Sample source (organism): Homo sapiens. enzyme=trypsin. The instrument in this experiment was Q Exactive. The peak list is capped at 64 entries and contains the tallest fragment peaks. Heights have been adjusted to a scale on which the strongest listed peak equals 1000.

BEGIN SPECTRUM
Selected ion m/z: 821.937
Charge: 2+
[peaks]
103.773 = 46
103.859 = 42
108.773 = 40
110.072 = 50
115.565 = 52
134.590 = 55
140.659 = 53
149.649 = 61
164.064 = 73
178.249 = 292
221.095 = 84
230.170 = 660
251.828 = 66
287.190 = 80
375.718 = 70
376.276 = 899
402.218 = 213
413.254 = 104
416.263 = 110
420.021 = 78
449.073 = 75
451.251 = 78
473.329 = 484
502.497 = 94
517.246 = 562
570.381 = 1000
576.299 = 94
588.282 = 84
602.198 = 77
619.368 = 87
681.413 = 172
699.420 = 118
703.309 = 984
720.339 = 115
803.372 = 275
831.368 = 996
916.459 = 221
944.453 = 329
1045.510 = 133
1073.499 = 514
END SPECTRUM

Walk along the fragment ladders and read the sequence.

Precursor at m/z 821.937 and 2+, hence neutral mass 1641.859 Da.

y ions read from the C-terminal end; the starting point is water plus a proton (19.018):
y1 376.276: +357.258 = K(+229.16)
y2 473.329: +97.053 = P
y3 570.381: +97.052 = P
y4 699.420: +129.039 = E
Delta mass, final y ion to intact peptide (MH+): 943.45 = residues left unassigned

From the N-terminus, the b series, with one proton (1.007) as its origin:
b1 287.190: +286.183 = G with the terminal +229.16
b2 402.218: +115.028 = D
b3 517.246: +115.028 = D
b4 588.282: +71.036 = A
b5 703.309: +115.027 = D
b6 831.368: +128.059 = Q
b7 944.453: +113.085 = L/I
b8 1073.499: +129.046 = E
Last b ion to whole peptide (MH+, less water): 551.36 = residues left unassigned

With a calculated mass of 1641.862 Da, [TMT6plex]-GDDADQIEPPK[TMT6plex] is the matched peptide. The mass differences alone cannot distinguish L from I.

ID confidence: 0.99
Peak identities:
- 570.381: y3
- 831.368: b6
- 703.309: b5
- 376.276: y1
- 230.170: whole tag
- 517.246: b3
- 1073.499: b8
- 473.329: y2
- 944.453: b7
- 803.372: a6
- 916.459: a7
- 402.218: b2
- 681.413: y4-H2O
- 699.420: y4
- 588.282: b4
- 287.190: b1